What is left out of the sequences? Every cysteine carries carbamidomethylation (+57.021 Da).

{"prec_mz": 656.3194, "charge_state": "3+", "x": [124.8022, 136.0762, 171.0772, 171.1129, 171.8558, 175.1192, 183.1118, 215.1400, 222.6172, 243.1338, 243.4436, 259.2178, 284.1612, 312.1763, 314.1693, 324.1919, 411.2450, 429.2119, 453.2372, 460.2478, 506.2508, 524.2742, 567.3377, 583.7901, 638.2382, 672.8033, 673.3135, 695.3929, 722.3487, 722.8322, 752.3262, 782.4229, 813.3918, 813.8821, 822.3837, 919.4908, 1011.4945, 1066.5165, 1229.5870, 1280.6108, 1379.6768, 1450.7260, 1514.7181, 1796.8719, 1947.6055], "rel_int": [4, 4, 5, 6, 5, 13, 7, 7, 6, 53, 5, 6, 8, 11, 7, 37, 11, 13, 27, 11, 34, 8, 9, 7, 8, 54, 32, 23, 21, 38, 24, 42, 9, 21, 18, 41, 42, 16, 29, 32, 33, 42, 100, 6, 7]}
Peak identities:
175.1192	y1+
312.1763	y2+
411.2450	y3+
567.3377	y5+
695.3929	y6+
782.4229	y7+
919.4908	y8+
460.2478	y8++
1066.5165	y9+
1229.5870	y10+
672.8033	y11++
722.3487	y12++
1514.7181	y13+
822.3837	y14++
324.1919	b3+
453.2372	b4+
524.2742	b5+
1280.6108	y11-CH4SO+
1379.6768	y12-CH4SO+
1450.7260	y13-CH4SO+
813.3918	y14-H2O++
813.8821	y14-NH3++
183.1118	a2+
171.1129	int AV
215.1400	int LE-CO
243.1338	int LE
314.1693	int LEA
136.0762	imm. Y
Possible peptides: {"[Gln->pyro-Glu]-QVLEAVDYM[Oxidation]HSQGVVHR": 0.99}
Chemical formula: C85H131N25O27S
Precursor mass error: -0.2 ppm
Intensity explained: 73%
Bonds covered: 13 of 16
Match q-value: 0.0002
Residues the ladder does not order: Q1-L3, G13-V14

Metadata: The study covers Spodoptera frugiperda and Trichoplusia ni. Digest: trypsin. Processing: isotope clusters collapsed and converted to charge 1; other peaks left as measured.